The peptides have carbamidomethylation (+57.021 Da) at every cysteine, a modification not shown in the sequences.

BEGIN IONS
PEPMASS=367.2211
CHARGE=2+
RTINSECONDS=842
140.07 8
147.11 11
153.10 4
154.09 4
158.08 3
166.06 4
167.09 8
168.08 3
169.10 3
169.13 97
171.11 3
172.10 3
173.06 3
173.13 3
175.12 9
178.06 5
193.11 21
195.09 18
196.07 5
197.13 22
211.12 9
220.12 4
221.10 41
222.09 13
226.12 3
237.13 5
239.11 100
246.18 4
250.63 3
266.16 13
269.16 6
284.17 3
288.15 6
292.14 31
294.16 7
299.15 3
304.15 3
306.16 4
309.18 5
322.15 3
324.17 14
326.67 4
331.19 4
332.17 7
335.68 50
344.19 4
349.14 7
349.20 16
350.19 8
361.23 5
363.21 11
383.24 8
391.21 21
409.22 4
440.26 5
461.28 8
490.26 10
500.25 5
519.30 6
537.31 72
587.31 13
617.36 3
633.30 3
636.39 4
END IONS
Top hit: PVPGHVK
Assignment confidence: near certain
Modifications: none
Formula: C34H56N10O8
Calculated mass: 732.4283 Da
Precursor mass error: -0.8 ppm
Share of listed intensity explained: 36%
Bonds covered: 6 of 6
Protein: Murinoglobulin-1 (Mug1, P28665)
Neutral mass: 732.428 Da
Fragment matches: y1 (147.11); y2 (246.18); y3 (383.24); y4 (440.26); y5 (537.31); y5²⁺ (269.16); y6 (636.39); b2 (197.13); a2 (169.13); int. PGH (292.14); int. GHV (294.16); int. VPGH (391.21)

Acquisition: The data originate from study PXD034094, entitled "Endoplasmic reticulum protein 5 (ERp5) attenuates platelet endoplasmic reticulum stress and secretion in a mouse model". Biological source: Mus musculus. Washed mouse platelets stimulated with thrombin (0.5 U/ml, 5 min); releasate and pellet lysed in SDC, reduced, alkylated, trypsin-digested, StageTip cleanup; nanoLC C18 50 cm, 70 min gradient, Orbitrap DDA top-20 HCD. Recorded for this sample: genotype: wild type; material: platelet releasate; treatment: thrombin 0.5 U/ml; time: 5 min; sex: male. Enzyme used for proteolysis: trypsin. The fragmentation method was HCD, and the measurements were made on Q Exactive HF.